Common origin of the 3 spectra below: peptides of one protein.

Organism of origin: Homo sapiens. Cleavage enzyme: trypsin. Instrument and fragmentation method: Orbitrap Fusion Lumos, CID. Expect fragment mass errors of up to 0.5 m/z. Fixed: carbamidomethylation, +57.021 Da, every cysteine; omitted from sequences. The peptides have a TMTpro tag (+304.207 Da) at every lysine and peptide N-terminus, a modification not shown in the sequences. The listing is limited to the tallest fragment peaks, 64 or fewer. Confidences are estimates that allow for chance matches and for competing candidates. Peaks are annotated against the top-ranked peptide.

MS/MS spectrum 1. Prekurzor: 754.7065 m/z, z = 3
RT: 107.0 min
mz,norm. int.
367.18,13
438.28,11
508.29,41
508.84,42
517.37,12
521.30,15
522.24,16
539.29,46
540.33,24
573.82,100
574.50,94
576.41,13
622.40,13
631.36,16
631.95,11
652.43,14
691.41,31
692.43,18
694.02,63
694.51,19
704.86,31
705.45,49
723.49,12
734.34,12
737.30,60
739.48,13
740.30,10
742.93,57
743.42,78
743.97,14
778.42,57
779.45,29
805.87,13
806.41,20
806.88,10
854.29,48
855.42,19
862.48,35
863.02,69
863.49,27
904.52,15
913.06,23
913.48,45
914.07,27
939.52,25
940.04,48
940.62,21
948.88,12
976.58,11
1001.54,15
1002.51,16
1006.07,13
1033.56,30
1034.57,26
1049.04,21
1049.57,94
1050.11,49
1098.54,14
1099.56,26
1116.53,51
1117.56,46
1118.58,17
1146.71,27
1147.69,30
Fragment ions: {"y3 +NSF": 367.18, "y4 +A": 438.28, "y5 +T": 539.29, "y6 +I": 652.43, "y8 +SD": 854.29, "y9 +F": 1001.54, "y10 +D": 1116.53, "b3 +TGL": 576.41, "b4 +D": 691.41, "b5 +S": 778.42, "b7 +PT": 976.58, "b8 +G": 1033.56, "b9 +I": 1146.71, "b9^2": 573.82, "b10^2 +D": 631.36, "b11^2 +F": 704.86, "b13^2 +SD": 805.87, "b14^2 +I": 862.48, "b15^2 +T": 913.06, "b18^2 +ANS": 1049.04, "y5-17": 522.24, "b10-18^2": 622.40, "b12-18^2": 739.48, "b16-18^2": 939.52, "b4 13C": 692.43, "b5 13C": 779.45, "y8 13C": 855.42}
Peptide matches: {"TGLDSPTGIDFSDITANSF": 0.99}

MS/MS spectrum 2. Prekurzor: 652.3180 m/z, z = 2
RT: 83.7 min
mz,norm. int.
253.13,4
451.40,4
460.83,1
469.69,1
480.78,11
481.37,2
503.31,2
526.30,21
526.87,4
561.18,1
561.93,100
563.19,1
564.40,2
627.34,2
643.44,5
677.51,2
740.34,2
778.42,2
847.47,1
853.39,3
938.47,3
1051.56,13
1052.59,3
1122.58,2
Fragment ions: {"y2 +AY": 253.13, "y4 +CI": 526.30, "y5 +T": 627.34, "b3 +GEW": 677.51, "b4 +T": 778.42, "b5 +C": 938.47, "b6 +I": 1051.56, "b7 +A": 1122.58, "parent-18^2": 643.44, "b6 13C": 1052.59}
Peptide matches: {"GEWTCIAY": 0.99}

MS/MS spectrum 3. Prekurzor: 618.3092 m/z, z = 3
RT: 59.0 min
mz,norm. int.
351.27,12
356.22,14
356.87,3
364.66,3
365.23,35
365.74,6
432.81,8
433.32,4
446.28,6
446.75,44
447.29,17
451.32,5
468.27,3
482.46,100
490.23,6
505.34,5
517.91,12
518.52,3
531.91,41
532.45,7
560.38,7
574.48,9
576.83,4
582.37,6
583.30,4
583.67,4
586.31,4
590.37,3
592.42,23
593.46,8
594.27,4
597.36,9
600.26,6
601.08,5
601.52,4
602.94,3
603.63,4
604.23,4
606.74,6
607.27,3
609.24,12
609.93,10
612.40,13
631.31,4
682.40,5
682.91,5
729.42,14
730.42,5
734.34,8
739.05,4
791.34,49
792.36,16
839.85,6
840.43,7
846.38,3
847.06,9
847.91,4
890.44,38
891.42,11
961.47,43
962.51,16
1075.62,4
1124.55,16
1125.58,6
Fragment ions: {"y3 +WER": 490.23, "y5 +DE": 734.34, "y6 +G": 791.34, "y7 +V": 890.44, "y8 +A": 961.47, "y9 +Y": 1124.55, "y10^2 +H": 631.31, "b2 +TV": 505.34, "b3 +S": 592.42, "b4 +H": 729.42, "b4^2": 365.23, "b5^2 +Y": 446.75, "b6^2 +A": 482.46, "b7^2 +V": 531.91, "b8^2 +G": 560.38, "b10^2 +DE": 682.40, "b3-18": 574.48, "parent-18^3": 612.40, "b3 13C": 593.46, "b4 13C": 730.42, "y6 13C": 792.36, "y7 13C": 891.42, "y8 13C": 962.51, "y9 13C": 1125.58}
Peptide matches: {"TVSHYAVGDEWER": 0.99}

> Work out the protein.
Fibronectin (FN1, P02751).